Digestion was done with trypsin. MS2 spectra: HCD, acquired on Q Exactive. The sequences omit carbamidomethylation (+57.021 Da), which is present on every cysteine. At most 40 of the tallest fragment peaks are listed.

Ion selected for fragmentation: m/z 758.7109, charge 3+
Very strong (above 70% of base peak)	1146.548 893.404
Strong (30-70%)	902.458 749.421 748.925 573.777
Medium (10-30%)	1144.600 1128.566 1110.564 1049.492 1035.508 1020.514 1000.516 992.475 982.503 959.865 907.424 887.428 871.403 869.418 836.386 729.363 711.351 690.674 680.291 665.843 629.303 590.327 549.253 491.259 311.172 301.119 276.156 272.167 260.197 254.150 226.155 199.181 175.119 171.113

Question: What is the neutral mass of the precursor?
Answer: The m/z less the proton mass (1.00728), all multiplied by 3, is 2273.111 Da.

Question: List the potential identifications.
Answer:
- LGTPSAAMTGIQPGVGGVMTGDEK: 99%

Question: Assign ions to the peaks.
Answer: 171.113: b2, 254.150: b3-H2O, 276.156: y2, 311.172: internal PGVG, 549.253: y5, 573.777: y12²⁺, 680.291: y6, 711.351: b8-H2O, 729.363: b8, 836.386: y8, 869.418: b10-H2O, 887.428: b10, 893.404: y9, 982.503: b11-H2O, 992.475: y10, 1000.516: b11, 1049.492: y11, 1110.564: b12-H2O, 1128.566: b12, 1146.548: y12

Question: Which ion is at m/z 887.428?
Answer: It is b10 at m/z 887.428: the first 10 residues (LGTPSAAMTG), charge 1+.

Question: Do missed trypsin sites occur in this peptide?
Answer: None were missed.

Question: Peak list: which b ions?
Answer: b2, b8, b10, b11 and b12.

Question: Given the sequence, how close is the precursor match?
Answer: Using the theoretical m/z of 758.7083, one obtains an error of +3.4 ppm.